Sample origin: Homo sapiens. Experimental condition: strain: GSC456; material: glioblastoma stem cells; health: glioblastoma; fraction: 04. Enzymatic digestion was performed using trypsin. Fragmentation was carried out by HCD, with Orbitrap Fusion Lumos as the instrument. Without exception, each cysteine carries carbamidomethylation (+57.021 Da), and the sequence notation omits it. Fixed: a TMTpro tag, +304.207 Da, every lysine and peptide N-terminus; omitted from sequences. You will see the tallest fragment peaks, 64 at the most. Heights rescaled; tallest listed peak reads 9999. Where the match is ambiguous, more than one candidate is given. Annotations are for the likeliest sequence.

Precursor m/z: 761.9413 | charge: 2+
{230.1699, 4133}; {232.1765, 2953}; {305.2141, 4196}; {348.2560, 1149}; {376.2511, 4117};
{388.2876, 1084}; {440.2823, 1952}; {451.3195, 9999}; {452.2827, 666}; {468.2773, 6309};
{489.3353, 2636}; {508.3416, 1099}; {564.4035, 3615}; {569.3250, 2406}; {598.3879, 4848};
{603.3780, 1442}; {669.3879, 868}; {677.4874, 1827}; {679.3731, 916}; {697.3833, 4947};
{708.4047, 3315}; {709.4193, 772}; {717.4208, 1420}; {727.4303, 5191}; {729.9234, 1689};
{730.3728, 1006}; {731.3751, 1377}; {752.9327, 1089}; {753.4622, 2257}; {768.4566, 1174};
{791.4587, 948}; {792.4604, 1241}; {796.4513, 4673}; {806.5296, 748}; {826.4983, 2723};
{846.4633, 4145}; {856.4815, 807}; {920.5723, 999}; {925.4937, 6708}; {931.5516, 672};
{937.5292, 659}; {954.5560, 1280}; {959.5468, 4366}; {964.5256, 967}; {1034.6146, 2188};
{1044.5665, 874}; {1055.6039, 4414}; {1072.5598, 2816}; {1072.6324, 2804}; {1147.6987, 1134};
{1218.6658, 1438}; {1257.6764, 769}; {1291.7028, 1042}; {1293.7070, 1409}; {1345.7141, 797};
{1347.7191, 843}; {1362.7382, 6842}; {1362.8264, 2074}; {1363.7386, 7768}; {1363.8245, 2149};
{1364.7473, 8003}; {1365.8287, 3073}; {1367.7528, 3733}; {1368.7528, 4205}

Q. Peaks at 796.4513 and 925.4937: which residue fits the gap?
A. The residue matching the gap of 129.0424 is glutamate (E), residue mass 129.0426.

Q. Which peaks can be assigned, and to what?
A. 451.3195 -> y1; 598.3879 -> y2; 727.4303 -> y3; 826.4983 -> y4; 954.5560 -> y5; 1055.6039 -> y6; 468.2773 -> b1; 569.3250 -> b2; 697.3833 -> b3; 796.4513 -> b4; 925.4937 -> b5; 1072.5598 -> b6; 709.4193 -> y3-H2O; 937.5292 -> y5-NH3; 679.3731 -> b3-H2O; 440.2823 -> a1; 669.3879 -> a3; 768.4566 -> a4; 1044.5665 -> a6; 752.9327 -> prec-H2O++; 305.2141 -> intact tag

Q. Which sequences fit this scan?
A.
1) YTQVEFK | confident, 99%

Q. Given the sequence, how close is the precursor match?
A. The error is -0.5 ppm relative to the theoretical m/z of 761.9417.